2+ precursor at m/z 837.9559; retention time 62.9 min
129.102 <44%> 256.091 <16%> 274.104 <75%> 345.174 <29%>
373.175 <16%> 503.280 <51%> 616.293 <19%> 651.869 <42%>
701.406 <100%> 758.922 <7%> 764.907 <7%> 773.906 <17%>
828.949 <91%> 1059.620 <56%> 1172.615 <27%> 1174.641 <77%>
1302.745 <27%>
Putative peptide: ASDVKDTSLRVPTGTK - 0.90
Chemical formula: C70H123N21O26
Calculated monoisotopic mass: 1673.8948 Da
Error: +1.5 ppm
Share of listed intensity explained: 98%
Bond coverage: 7 of 15
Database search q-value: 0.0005
Source protein: DNA-directed RNA polymerase subunit beta (rpoB, Q88QP2)
Residues: 915-930
Observed mass: 1673.897 Da
Annotated peaks: 129.102 [y1-H2O], 256.091 [b3-H2O], 274.104 [b3], 345.174 [a4], 373.175 [b4], 503.280 [y5], 616.293 [b6], 651.869 [y12 2+], 701.406 [y13 2+], 758.922 [y14 2+], 764.907 [b15 2+], 828.949 [parent-H2O 2+], 1059.620 [y10], 1172.615 [b11], 1174.641 [y11], 1302.745 [y12]

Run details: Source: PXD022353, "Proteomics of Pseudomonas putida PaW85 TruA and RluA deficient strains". This sample is of Pseudomonas putida KT2440 origin. Recorded for this sample: strain: PaW85 (KT2440 isogenic); material: whole cells; genotype: wild type; medium: M9 glucose + casamino acids; time: mid-log phase. For digestion, trypsin was used. Spectrometer: LTQ Orbitrap XL.